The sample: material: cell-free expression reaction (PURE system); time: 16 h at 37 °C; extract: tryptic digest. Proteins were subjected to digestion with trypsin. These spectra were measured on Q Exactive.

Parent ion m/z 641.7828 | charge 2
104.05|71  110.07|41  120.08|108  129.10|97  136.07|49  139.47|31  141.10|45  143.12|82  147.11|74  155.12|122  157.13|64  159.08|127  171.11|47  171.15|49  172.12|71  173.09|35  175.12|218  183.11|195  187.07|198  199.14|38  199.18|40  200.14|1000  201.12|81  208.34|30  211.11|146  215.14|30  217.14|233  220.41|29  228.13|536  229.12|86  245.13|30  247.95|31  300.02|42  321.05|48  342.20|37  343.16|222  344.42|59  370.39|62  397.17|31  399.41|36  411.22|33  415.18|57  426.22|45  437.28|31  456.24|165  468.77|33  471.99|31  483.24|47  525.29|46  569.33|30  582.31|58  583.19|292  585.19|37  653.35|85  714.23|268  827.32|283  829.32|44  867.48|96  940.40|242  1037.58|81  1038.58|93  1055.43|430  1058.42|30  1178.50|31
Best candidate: NLDLIMGC(+119.00)ER 0.85
Mods: cysteinylation on C8
Molecular formula: C50H87N15O18S3
Calculated mass: 1281.5516 Da
Mass error: -0.4 ppm
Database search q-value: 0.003
From protein: Septum site-determining protein MinD (minD, P0AEZ5)
Residues the ladder does not order: N1-L2, G7-E9
Peak identities: 104.05 is Imm-M, 175.12 is y1, 200.14 is a2, 201.12 is internal LD-CO, 211.11 is b2-NH3, 217.14 is internal IM-CO, 228.13 is b2, 229.12 is internal LD, 245.13 is internal IM, 342.20 is internal LDL, 343.16 is b3, 456.24 is b4, 569.33 is b5, 583.19 is y4, 714.23 is y5, 827.32 is y6, 940.40 is y7, 1055.43 is y8